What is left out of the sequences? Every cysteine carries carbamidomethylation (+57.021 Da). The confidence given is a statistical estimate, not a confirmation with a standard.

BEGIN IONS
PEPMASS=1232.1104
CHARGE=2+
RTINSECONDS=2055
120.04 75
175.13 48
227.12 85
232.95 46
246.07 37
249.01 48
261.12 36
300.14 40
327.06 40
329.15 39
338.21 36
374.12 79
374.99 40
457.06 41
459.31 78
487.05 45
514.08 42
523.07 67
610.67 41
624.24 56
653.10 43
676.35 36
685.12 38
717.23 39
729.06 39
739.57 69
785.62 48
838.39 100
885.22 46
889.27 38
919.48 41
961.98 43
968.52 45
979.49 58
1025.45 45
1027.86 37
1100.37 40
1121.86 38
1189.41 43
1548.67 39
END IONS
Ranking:
1. LLFIETQDNAETSYALMNYVK [90%]
Chemical formula: C111H171N25O36S
Explained intensity: 29%
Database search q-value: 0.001
Order taken from the database: E5-T6, Q7-E11, T12-Y14, A15-M17, N18-Y19, V20-K21
Assignments:
120.04	imm. F
227.12	b2
246.07	y2
374.12	b3
487.05	b4
523.07	y4
717.23	b6
838.39	y7
1189.41	y10

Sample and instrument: Organisms in this study: Drosophila melanogaster and Homo sapiens. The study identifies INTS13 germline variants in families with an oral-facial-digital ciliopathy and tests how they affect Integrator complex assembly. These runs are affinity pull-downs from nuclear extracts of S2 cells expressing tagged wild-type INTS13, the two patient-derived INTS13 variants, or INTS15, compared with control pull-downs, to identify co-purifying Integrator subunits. Peptides were generated by digestion with trypsin. Instrument for these spectra: Orbitrap Fusion. Fragment tolerance: 0.5 m/z.